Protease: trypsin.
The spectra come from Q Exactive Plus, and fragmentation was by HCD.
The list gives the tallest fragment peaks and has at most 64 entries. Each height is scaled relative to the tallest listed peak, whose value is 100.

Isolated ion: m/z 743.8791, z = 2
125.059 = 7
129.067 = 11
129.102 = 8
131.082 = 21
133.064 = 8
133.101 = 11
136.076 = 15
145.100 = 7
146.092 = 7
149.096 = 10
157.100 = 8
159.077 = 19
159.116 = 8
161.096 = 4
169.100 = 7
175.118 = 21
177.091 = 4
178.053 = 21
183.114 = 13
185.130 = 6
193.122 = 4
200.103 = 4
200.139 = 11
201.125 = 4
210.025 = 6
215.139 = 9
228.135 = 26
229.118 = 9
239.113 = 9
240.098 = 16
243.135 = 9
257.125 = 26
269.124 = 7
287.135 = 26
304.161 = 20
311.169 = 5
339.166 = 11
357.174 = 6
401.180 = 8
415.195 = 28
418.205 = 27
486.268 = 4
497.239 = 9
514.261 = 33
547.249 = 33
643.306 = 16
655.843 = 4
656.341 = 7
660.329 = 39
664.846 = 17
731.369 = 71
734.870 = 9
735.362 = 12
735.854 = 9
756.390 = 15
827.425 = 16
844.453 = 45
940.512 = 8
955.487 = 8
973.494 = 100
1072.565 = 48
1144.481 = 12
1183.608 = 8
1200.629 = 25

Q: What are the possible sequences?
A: SAQQVEIALENER (prob. 99%)

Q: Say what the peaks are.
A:
ion	m/z
a_2	131.082
b_2	159.077
y_1	175.118
internal-IA	185.130
internal-AQ	200.103
internal-QV-CO	200.139
internal-VE-CO	201.125
internal-EI-CO	215.139
internal-QV	228.135
internal-VE	229.118
internal-EI	243.135
internal-QQ	257.125
b_3-H2O	269.124
b_3	287.135
y_2	304.161
internal-QVE-H2O	339.166
internal-QVE	357.174
y_3-NH3	401.180
b_4	415.195
y_3	418.205
a_5	486.268
b_5-NH3	497.239
b_5	514.261
y_4	547.249
b_6	643.306
y_11-H2O++	655.843
y_5	660.329
y_11++	664.846
y_6	731.369
precursor-H2O++	734.870
precursor-NH3++	735.362
b_7	756.390
b_8	827.425
y_7	844.453
b_9	940.512
y_8-H2O	955.487
y_8	973.494
y_9	1072.565
b_11	1183.608
y_10	1200.629